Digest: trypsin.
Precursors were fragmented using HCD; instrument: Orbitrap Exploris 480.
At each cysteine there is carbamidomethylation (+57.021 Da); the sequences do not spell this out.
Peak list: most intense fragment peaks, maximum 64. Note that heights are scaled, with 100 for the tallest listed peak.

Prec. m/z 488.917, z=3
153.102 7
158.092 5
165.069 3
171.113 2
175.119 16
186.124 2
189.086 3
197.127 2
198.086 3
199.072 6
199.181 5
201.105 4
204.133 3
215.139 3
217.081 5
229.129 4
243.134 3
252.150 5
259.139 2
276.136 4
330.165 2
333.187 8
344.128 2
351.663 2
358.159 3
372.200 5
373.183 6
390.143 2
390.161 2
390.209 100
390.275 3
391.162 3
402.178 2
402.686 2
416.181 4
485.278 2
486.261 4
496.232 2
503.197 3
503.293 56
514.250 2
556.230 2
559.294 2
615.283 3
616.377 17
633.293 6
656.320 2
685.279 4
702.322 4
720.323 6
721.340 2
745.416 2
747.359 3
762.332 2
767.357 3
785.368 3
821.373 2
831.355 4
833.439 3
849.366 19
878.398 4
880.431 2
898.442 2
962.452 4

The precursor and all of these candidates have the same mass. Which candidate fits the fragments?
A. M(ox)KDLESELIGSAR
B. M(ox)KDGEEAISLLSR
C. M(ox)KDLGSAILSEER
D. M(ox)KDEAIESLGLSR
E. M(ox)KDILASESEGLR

Option A. b and y ions with a match: 13 for A, 3 for B, 3 for C, 3 for D and 3 for E.

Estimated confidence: confident, 99%
Annotation:
y1-NH3: 158.092
internal IG: 171.113
y1: 175.119
internal ES-CO: 189.086
internal ES-H2O: 199.072
internal LE-CO: 215.139
internal ES: 217.081
y2-NH3: 229.129
internal LE: 243.134
y5(2+): 252.150
b2: 276.136
internal LES: 330.165
y3: 333.187
b6-H2O(2+): 351.663
internal DLE: 358.159
y4-H2O: 372.200
y4-NH3: 373.183
y4: 390.209
b3: 391.162
b7-H2O(2+): 416.181
y5-H2O: 485.278
y5-NH3: 486.261
y5: 503.293
b5-H2O: 615.283
y6: 616.377
b5: 633.293
b6-CH4SO: 656.320
b6: 720.323
y7: 745.416
b7-CH4SO: 785.368
a7: 821.373
b7-H2O: 831.355
b7: 849.366
b8: 962.452